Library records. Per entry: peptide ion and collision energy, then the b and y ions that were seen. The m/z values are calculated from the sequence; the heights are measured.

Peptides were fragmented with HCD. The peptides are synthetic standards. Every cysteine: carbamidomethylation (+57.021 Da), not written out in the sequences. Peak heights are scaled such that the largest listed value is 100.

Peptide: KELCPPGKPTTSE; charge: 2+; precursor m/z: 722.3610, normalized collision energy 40
1) Masse 148.060, Int. 19 "y1"
2) Masse 235.092, Int. 29 "y2"
3) Masse 258.145, Int. 24 "b2"
4) Masse 336.140, Int. 14 "y3"
5) Masse 371.229, Int. 22 "b3"
6) Masse 408.709, Int. 5 "y8++"
7) Masse 437.188, Int. 6 "y4"
8) Masse 457.235, Int. 11 "y9++"
9) Masse 531.260, Int. 19 "b4"
10) Masse 534.241, Int. 68 "y5"
11) Masse 628.312, Int. 5 "b5"
12) Masse 662.336, Int. 11 "y6"
13) Masse 719.357, Int. 11 "y7"
14) Masse 782.387, Int. 3 "b7"
15) Masse 816.410, Int. 38 "y8"
16) Masse 910.482, Int. 5 "b8"
17) Masse 913.463, Int. 100 "y9"
18) Masse 1073.493, Int. 3 "y10"
19) Masse 1186.577, Int. 2 "y11"

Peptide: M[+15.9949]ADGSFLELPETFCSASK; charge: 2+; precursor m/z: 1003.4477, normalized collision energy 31
1) Masse 147.113, Int. 2 "y1"
2) Masse 219.080, Int. 22 "b2"
3) Masse 234.145, Int. 4 "y2"
4) Masse 305.182, Int. 2 "y3"
5) Masse 334.107, Int. 11 "b3"
6) Masse 391.128, Int. 8 "b4"
7) Masse 392.214, Int. 8 "y4"
8) Masse 478.160, Int. 6 "b5"
9) Masse 552.245, Int. 17 "y5"
10) Masse 570.274, Int. 1 "y10++"
11) Masse 625.229, Int. 5 "b6"
12) Masse 699.313, Int. 10 "y6"
13) Masse 738.313, Int. 5 "b7"
14) Masse 800.361, Int. 11 "y7"
15) Masse 867.355, Int. 8 "b8"
16) Masse 929.403, Int. 4 "y8"
17) Masse 980.439, Int. 5 "b9"
18) Masse 1026.456, Int. 100 "y9"
19) Masse 1139.540, Int. 30 "y10"
20) Masse 1268.583, Int. 25 "y11"
21) Masse 1381.667, Int. 12 "y12"
22) Masse 1528.735, Int. 4 "y13"

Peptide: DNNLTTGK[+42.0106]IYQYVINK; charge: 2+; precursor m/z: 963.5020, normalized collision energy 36
1) Masse 147.113, Int. 13 "y1"
2) Masse 230.077, Int. 100 "b2"
3) Masse 261.156, Int. 52 "y2"
4) Masse 344.120, Int. 64 "b3"
5) Masse 374.240, Int. 34 "y3"
6) Masse 457.204, Int. 14 "b4"
7) Masse 473.308, Int. 24 "y4"
8) Masse 558.252, Int. 5 "b5"
9) Masse 636.372, Int. 23 "y5"
10) Masse 764.430, Int. 8 "y6"
11) Masse 886.427, Int. 3 "b8"
12) Masse 927.493, Int. 23 "y7"
13) Masse 1040.578, Int. 11 "y8"
14) Masse 1210.683, Int. 3 "y9"
15) Masse 1267.704, Int. 9 "y10"
16) Masse 1368.752, Int. 6 "y11"
17) Masse 1469.800, Int. 6 "y12"